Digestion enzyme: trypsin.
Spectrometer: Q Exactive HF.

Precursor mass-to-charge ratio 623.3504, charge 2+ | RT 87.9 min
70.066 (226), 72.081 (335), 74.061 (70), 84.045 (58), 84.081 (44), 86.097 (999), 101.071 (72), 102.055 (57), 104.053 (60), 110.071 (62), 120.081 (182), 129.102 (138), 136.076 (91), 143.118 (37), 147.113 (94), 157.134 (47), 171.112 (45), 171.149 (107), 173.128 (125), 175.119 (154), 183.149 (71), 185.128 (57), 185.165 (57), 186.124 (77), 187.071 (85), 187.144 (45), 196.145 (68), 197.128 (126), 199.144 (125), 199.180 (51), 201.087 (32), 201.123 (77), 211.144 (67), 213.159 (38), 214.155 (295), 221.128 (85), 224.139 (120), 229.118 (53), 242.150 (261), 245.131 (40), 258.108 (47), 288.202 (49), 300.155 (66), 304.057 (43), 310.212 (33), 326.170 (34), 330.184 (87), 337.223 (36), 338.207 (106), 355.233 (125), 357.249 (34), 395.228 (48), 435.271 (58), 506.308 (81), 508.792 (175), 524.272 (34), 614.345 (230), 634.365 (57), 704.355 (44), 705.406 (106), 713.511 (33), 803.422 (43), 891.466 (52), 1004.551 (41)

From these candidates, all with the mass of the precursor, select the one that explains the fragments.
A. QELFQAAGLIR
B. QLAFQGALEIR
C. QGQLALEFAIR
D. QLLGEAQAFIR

Candidate D. Matching the b and y ions to the spectrum gives 3 for A, 4 for B, 3 for C and 10 for D.

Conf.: high
Annotation:
ion	m/z
immonium E-H2O	84.045
immonium L/I	86.097
a1	101.071
immonium E	102.055
immonium F	120.081
int LG-CO	143.118
int LG	171.112
y1	175.119
int GE	187.071
int EA	201.087
a2	214.155
b2-H2O	224.139
b2	242.150
int GEA	258.108
y2	288.202
int LGE	300.155
b3-H2O	337.223
b3-NH3	338.207
b3	355.233
b4-NH3	395.228
y3	435.271
y4	506.308
b5-NH3	524.272
p-H2O²⁺	614.345
y5	634.365
y6	705.406
y8	891.466
y9	1004.551